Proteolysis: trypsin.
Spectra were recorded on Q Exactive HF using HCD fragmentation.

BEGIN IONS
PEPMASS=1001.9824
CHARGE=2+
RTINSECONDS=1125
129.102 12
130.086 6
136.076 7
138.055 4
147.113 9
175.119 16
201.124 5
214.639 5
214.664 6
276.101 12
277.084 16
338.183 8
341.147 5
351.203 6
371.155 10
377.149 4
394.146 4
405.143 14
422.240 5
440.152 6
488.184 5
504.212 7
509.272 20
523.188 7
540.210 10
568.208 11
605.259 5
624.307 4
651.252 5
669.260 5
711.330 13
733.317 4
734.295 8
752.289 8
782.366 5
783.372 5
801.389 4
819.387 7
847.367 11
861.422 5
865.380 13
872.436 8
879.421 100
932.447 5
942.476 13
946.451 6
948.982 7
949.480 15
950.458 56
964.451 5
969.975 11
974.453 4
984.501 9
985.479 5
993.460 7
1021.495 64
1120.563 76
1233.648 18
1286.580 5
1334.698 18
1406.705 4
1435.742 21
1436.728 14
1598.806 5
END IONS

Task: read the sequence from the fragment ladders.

From precursor m/z 1001.9824 and charge 2+, the neutral mass comes to 2001.950 Da.

y ions in order from the C-terminus, measured from water plus a proton (19.018):
y1 147.113: +128.095 = K
y3 351.203: +204.090 = a gap that could be F + G
y4 422.240: +71.037 = A
y5 509.272: +87.032 = S
y7 711.330: +202.058 = a gap that could be A + M, or C + V, or D + S
y8 782.366: +71.036 = A
y9 879.421: +97.055 = P
y10 950.458: +71.037 = A
y11 1021.495: +71.037 = A
y12 1120.563: +99.068 = V
y13 1233.648: +113.085 = L/I
y14 1334.698: +101.050 = T
y15 1435.742: +101.044 = T
y16 1598.806: +163.064 = Y
Going from the last y ion to the whole peptide (MH+): 404.15 = an open gap

b series | from N-terminus | start H+ (1.007):
b? 276.101: +275.094 = a gap that could be M(+15.99) + Q
b? 405.143: +129.042 = E
b? 568.208: +163.065 = Y
b? 669.260: +101.052 = T

From these steps alone: [275.094]EYTTLVAAPA[202.058]SA[204.090]K. L = Leu or Ile.

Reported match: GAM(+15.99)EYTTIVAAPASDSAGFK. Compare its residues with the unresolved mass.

275.094 = GAM(+15.99) (calculated 275.094)
202.058 = SD (calculated 202.059)
204.090 = GF (calculated 204.090)
The peptide's calculated mass is 2001.935 Da.

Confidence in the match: probable
Matched peaks: y(1) = 147.113, y(3) = 351.203, y(4) = 422.240, y(5) = 509.272, y(7) = 711.330, y(8) = 782.366, y(9) = 879.421, y(10) = 950.458, y(11) = 1021.495, y(12) = 1120.563, y(13) = 1233.648, y(14) = 1334.698, y(15) = 1435.742, y(16) = 1598.806, b(3) = 276.101, b(4) = 405.143, b(5) = 568.208, b(6) = 669.260, y(1)-H2O = 129.102, y(1)-NH3 = 130.086, y(10)-H2O = 932.447, b(4)-CH4SO = 341.147, b(5)-CH4SO = 504.212, b(6)-CH4SO = 605.259, b(7)-H2O = 752.289, b(8)-CH4SO = 819.387, b(8)-H2O = 865.380, b(9)-H2O = 964.451, a(4) = 377.149, a(5) = 540.210, precursor-CH4SO^2 = 969.975, precursor-NH3^2 = 993.460, int(M(+15.99)E) = 277.084, int(PASD) = 371.155, int(M(+15.99)EY) = 440.152, imm. Y = 136.076